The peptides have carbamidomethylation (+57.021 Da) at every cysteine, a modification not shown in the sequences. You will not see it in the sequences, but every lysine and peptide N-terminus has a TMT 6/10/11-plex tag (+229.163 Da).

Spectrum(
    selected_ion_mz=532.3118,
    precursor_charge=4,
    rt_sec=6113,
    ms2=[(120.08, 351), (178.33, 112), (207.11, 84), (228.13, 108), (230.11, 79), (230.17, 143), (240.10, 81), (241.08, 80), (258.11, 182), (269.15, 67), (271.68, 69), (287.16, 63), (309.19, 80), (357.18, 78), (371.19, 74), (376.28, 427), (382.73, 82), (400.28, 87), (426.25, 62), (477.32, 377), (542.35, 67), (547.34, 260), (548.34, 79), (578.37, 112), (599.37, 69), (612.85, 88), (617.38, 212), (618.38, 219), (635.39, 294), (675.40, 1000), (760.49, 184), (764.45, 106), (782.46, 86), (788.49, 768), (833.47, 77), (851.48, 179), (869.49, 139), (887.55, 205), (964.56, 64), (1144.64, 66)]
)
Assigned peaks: 675.40 [b5]; 788.49 [b6]; 376.28 [y1]; 477.32 [y2]; 120.08 [immonium F]; 635.39 [y4]; 547.34 [b3]; 618.38 [b4]; 617.38 [y4-H2O]; 887.55 [b7]; 760.49 [a6]; 258.11 [internal QE]; 851.48 [y6-H2O]; 230.17 [cleaved tag]; 869.49 [y6]; 578.37 [y3]; 228.13 [internal VQ]; 764.45 [y5-H2O]; 400.28 [b2]; 782.46 [y5]; 382.73 [y5-H2O++]; 240.10 [internal QE-H2O]; 309.19 [y4-H2O++]; 230.11 [internal QE-CO]; 357.18 [internal VQE]; 371.19 [internal QEI]; 964.56 [y7-H2O]; 426.25 [y6-H2O++]
Match: LGFAGLVQEISFGTTK
Confidence in the match: confident, 99%
Modified residues: only the fixed ones
Theoretical neutral mass: 2125.2189 Da
Explained intensity: 87%
Cleavages seen: 12 of 15
From protein: T-complex protein 1 subunit epsilon (CCT5, P48643)
Location: 353-368

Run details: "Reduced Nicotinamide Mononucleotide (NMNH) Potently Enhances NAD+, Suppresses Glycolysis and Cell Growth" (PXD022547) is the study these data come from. Sample source (organism): Homo sapiens. Conditions of this sample: material: cultured cells. Proteolysis: trypsin. Measured on Orbitrap Fusion Lumos (HCD).